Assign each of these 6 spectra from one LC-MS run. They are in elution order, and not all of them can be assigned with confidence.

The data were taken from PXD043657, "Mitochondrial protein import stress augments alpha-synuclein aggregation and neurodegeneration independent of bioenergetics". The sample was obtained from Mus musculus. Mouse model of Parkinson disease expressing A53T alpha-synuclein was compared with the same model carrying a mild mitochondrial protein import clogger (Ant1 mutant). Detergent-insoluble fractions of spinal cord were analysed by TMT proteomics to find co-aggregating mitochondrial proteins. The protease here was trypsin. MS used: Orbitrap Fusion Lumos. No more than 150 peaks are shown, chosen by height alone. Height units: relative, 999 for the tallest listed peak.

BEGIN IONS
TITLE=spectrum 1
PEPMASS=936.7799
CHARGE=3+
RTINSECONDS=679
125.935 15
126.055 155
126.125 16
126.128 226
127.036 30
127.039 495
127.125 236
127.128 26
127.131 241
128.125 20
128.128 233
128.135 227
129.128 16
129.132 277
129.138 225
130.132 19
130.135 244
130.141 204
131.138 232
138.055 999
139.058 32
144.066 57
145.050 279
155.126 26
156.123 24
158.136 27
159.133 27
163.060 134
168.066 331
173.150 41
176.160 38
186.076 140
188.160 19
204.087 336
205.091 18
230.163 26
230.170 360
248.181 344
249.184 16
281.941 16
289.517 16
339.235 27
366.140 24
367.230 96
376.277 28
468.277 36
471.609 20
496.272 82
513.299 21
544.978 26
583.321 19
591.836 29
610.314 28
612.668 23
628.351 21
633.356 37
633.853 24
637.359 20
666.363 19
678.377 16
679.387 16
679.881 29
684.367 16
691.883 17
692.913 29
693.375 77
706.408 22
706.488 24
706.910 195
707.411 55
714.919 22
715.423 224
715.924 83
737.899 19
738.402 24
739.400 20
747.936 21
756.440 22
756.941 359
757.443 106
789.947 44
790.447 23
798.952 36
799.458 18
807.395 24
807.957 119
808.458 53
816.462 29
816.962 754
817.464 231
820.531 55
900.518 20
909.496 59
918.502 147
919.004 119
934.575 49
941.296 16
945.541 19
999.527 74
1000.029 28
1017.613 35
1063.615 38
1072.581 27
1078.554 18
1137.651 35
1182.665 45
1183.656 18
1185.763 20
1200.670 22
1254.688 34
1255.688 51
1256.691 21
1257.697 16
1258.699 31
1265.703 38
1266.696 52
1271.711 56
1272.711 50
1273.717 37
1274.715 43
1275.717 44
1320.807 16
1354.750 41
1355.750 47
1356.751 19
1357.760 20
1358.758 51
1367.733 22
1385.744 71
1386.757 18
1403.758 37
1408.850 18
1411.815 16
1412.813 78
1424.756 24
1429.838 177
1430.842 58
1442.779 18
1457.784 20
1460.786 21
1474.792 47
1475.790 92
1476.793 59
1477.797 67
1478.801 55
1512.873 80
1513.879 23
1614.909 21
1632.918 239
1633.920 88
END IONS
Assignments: -
Top candidate: no confident match

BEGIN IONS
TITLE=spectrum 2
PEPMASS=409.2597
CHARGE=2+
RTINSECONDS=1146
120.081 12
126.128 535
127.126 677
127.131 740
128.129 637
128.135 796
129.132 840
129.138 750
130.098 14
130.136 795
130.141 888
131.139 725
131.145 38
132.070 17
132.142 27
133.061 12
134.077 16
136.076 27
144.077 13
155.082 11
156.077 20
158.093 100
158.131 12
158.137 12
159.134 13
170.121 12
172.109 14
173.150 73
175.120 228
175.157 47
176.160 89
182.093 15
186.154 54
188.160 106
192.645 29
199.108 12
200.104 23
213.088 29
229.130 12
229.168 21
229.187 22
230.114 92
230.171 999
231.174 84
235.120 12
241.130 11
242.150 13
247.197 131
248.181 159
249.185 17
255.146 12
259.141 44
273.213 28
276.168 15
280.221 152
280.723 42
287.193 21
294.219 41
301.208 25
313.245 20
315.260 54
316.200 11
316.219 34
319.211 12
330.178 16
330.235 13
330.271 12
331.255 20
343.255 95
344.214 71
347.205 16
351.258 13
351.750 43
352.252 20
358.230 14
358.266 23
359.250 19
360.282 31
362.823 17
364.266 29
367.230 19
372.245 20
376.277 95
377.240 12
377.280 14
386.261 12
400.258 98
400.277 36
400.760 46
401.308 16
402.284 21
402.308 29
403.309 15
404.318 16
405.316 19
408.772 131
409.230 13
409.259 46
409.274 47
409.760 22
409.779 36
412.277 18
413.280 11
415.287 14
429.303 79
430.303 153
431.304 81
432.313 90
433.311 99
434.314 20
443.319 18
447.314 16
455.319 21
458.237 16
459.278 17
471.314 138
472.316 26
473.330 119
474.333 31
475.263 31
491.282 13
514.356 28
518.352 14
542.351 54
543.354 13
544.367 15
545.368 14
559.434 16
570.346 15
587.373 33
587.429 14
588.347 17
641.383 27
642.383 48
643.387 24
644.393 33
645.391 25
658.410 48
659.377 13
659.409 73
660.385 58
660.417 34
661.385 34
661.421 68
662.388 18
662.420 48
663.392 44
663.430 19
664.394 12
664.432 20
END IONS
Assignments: -
Top candidate: unassigned

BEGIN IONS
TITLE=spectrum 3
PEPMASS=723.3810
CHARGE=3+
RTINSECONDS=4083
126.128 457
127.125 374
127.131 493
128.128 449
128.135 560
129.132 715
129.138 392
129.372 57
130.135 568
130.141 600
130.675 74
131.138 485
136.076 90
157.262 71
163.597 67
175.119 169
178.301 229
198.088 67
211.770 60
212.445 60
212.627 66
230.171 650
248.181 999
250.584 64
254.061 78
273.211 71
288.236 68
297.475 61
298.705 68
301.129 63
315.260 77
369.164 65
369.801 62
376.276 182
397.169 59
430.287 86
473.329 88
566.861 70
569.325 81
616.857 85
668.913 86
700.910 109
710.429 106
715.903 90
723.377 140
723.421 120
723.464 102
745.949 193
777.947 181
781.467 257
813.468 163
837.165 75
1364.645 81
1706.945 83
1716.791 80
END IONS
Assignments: -
Top candidate: unassigned

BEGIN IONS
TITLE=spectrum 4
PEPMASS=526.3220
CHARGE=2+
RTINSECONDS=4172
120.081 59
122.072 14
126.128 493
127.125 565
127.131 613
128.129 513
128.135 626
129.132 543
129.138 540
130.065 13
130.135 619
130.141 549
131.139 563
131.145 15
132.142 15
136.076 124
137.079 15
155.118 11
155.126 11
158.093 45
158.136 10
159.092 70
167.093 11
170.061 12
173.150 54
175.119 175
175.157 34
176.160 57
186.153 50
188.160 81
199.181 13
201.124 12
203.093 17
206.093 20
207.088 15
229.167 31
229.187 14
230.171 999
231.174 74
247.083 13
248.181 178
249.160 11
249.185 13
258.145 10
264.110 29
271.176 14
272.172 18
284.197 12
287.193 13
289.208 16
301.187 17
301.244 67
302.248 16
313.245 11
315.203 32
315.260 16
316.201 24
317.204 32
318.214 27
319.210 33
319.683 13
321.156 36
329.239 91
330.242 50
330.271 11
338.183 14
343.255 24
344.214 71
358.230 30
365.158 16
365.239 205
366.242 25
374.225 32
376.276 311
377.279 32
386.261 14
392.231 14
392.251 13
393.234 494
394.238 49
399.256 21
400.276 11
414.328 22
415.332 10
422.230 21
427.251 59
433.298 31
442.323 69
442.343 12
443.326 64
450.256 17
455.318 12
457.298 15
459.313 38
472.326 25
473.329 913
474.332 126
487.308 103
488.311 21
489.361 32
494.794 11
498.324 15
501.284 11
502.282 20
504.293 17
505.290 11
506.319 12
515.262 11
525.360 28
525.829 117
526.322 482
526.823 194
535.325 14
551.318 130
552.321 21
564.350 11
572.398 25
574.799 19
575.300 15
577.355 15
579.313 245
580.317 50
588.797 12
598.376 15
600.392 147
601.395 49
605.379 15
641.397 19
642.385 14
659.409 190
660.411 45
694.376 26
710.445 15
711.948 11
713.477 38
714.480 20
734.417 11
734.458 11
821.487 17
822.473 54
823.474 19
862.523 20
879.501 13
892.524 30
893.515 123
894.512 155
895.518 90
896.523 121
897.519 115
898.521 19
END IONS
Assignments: -
Top candidate: no confident match

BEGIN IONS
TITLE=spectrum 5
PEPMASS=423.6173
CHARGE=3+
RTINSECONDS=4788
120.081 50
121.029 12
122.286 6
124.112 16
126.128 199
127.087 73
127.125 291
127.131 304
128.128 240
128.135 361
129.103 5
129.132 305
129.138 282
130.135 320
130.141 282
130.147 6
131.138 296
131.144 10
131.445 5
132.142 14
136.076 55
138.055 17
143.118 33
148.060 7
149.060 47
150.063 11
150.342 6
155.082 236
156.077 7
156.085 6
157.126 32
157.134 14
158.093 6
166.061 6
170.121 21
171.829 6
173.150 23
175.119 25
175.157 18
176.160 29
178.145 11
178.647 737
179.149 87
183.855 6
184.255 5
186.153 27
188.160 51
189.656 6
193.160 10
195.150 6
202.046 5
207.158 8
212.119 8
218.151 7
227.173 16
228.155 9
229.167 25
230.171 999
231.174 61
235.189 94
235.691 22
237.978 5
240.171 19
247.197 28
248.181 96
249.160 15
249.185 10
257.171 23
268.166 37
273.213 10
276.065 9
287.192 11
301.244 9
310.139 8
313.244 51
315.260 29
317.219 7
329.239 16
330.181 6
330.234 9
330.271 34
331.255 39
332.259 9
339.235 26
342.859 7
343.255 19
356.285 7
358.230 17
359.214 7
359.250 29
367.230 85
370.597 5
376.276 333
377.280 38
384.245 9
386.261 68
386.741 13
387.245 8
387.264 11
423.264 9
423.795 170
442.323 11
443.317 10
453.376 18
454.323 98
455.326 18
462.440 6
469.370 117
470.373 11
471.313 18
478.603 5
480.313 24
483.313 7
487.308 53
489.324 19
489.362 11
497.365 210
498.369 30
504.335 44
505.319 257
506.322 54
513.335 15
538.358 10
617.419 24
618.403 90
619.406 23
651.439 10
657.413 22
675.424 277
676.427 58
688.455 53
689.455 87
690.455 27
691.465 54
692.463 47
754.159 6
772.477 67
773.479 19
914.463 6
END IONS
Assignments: -
Top candidate: no peptide assigned

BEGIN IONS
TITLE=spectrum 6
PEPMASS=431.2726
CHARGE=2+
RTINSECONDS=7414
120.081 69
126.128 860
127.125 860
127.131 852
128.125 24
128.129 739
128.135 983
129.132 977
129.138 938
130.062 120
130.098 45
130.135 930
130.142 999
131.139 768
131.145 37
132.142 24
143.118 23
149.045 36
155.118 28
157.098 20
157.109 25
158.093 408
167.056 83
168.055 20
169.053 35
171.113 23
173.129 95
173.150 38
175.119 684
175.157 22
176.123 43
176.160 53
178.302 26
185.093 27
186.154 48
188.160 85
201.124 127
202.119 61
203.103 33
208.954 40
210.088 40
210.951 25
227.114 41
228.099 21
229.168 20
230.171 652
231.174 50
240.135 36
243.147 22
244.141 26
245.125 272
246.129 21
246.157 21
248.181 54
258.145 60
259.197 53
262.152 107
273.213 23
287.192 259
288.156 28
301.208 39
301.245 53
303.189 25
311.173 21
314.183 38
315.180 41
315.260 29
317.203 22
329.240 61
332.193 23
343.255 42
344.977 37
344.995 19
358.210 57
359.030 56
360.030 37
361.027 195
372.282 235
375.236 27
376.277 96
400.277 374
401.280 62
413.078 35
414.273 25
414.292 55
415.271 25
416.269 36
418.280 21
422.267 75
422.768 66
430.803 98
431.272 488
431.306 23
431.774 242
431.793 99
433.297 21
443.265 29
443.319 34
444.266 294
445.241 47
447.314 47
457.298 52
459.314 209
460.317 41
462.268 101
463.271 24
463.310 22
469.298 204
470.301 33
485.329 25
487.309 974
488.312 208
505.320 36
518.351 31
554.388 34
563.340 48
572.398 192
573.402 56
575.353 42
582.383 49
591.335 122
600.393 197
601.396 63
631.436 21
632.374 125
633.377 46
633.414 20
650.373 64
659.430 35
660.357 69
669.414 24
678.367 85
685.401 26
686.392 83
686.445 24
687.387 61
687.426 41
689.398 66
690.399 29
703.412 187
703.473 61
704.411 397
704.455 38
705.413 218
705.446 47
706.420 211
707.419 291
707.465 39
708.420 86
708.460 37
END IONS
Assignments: -
Top candidate: unidentified